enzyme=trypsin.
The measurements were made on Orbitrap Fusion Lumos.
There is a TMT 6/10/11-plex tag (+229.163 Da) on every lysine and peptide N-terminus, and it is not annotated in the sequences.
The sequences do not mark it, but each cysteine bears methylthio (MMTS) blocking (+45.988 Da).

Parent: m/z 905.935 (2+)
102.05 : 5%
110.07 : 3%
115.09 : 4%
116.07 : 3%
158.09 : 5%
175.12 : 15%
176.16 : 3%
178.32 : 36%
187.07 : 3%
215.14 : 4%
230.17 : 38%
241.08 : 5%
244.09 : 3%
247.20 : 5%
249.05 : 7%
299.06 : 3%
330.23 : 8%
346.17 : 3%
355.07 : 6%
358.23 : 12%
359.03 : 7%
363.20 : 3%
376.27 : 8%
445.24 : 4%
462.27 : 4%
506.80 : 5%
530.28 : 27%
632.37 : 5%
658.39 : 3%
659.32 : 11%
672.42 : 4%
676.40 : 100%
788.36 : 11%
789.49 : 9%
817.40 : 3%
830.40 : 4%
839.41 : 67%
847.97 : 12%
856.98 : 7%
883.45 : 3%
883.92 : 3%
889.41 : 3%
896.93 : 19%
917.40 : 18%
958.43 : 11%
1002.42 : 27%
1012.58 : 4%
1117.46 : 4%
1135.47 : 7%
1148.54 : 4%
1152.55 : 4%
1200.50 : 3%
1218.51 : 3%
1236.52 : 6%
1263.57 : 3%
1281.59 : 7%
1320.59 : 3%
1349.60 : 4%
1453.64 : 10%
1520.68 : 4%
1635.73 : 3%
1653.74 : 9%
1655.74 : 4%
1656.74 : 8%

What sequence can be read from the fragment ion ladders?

A neutral mass of 1809.855 Da follows from the precursor at m/z 905.935 with charge 2+.

From the C-terminus, the y series, with water plus one proton (19.018) as its origin:
y1 175.12: +156.10 = R
y3 363.20: +188.08 = a gap that fits G + M, or S + T (order open)
y4 462.27: +99.07 = V
y6 676.40: +214.13 = a gap that fits L/I + T (order open)
y? 1152.55: +476.15 = a stretch that the mass alone does not identify
y? 1281.59: +129.04 = E
y? 1453.64: +172.05 = a gap that fits D + G (order open)
Between the last y ion and the whole peptide (MH+): 357.22 = Q with the terminal +229.16

b ladder from the N-terminus, baseline proton = 1.007:
b1 358.23: +357.22 = Q with the terminal +229.16
b3 530.28: +172.05 = a gap that fits D + G (order open)
b4 659.32: +129.04 = E
b5 788.36: +129.04 = E
b6 917.40: +129.04 = E
b? 1135.47: +218.07 = a gap that fits A + M(+15.99), or M + S (order open)
b? 1236.52: +101.05 = T
b? 1349.60: +113.08 = L/I

Reading, N- to C-terminus: Q<gap 172.05>EEE<gap 218.07>TLV<gap 188.08>R (unresolved stretches are given as masses). Any L could be I.

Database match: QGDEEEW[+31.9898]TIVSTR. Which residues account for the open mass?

GD accounts for the 172.05 gap (calc. 172.048).
W[+31.9898] accounts for the 218.07 gap (calc. 218.069).
ST accounts for the 188.08 gap (calc. 188.080).
Whole peptide: calculated 1809.858 Da, measured 1809.855.

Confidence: high
Labelled peaks:
175.12  y1
363.20  y3
462.27  y4
676.40  y6
1152.55  y9
1281.59  y10
1453.64  y12
358.23  b1
530.28  b3
659.32  b4
788.36  b5
917.40  b6
1135.47  b7
1236.52  b8
1349.60  b9
158.09  y1-NH3
346.17  y3-NH3
445.24  y4-NH3
658.39  y6-H2O
1263.57  y10-H2O
1117.46  b7-H2O
1218.51  b8-H2O
330.23  a1
889.41  a6
896.93  prec-H2O^2+
215.14  internal TI
102.05  Imm-E
230.17  cleaved tag